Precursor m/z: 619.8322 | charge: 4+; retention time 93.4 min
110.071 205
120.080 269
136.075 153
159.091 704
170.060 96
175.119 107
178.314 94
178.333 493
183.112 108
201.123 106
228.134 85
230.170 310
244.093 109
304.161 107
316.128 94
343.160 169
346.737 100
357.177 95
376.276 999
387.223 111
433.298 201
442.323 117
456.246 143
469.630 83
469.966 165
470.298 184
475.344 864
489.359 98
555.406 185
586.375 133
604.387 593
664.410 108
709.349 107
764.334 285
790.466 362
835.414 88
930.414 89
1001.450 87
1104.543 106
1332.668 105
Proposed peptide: IDGAVIPDHWLDPSAVWEVK(+229.16)
Confidence in the match: strong
Chemical formula: C113[13C]4H175N26[15N]O32
Theoretical neutral mass: 2475.3001 Da
Intensity explained: 65%
Backbone bonds with an ion: 8 of 19
From protein: DNA ligase 1 (LIG1, P18858)
Protein's organism: Homo sapiens
Neutral mass: 2475.300 Da
Labelled peaks: y1 376.276; y2 475.344; y3 604.387; y4 790.466; b4 357.177; b5 456.246; b10 1104.543; b12 1332.668; y3-H2O 586.375; y4-NH3^2 387.223; a2 201.123; int(GAV) 228.134; int(DGA) 244.093; int(WE) 316.128; int(DGAV) 343.160; int(PDHWLD) 764.334; imm(H) 110.071; imm(W) 159.091; whole tag 230.170

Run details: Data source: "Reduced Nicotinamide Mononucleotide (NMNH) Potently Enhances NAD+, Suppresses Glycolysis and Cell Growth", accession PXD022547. The sample was prepared from Homo sapiens. Experimental condition: material: cultured cells. Proteolysis was carried out with trypsin. MS instrument: Orbitrap Fusion Lumos | fragmentation: HCD.